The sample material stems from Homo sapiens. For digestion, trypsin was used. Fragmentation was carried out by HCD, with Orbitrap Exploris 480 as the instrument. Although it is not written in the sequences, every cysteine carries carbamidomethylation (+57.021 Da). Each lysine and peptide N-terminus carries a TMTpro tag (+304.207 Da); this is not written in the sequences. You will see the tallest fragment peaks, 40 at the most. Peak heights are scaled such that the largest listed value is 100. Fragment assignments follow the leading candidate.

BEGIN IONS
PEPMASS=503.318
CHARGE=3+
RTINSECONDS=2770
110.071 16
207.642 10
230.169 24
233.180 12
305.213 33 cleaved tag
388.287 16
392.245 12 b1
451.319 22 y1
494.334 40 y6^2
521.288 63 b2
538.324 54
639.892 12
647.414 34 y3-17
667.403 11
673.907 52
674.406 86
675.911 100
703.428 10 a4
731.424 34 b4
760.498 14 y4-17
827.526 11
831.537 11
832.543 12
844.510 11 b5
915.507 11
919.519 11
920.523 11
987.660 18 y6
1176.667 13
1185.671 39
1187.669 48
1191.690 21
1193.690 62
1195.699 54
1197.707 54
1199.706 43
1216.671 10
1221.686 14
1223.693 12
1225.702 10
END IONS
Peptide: SEPLIGRK
Assignment confidence: 0.99
PTMs: only the fixed ones; Elemental formula: C55[13C]14H120N14[15N]4O18; Calculated monoisotopic mass: 1506.9379 Da; Cleavages seen: 5 of 7; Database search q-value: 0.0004; Species: Homo sapiens; Order not fixed by the main ion series: P3-L4, G6-R7